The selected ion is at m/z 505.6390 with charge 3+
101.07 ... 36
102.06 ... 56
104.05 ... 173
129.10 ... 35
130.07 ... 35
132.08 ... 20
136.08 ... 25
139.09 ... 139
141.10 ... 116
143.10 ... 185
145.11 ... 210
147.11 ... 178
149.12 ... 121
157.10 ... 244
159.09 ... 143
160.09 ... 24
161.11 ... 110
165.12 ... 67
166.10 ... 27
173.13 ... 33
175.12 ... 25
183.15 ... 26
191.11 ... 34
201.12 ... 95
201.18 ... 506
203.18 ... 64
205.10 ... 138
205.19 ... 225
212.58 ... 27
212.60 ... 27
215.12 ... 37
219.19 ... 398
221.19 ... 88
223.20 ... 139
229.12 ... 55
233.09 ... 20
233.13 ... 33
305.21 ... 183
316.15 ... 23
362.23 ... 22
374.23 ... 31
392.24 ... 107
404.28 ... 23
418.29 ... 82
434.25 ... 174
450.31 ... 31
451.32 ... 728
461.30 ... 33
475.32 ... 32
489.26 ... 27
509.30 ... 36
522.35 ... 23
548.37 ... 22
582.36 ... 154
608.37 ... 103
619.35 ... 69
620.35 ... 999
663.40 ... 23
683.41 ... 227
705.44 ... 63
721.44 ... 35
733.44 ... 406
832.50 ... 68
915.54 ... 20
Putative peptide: [+304.2054]-SLDLVTMK[+304.2054], fair, 65%; else [+304.2054]-SIDLVTMK[+304.2054], speculative, 35%
Explained peaks (top candidate):
b3 620.35
y1 451.32
b4 733.44
y3 683.41
cleaved tag 305.21
imm(M) 104.05
y2 582.36
b1 392.24
b5 832.50
a4 705.44
b6-H2O 915.54

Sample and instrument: Sample organism: Acanthochromis polyacanthus. Cleaved with trypsin. Spectra from Q Exactive HF.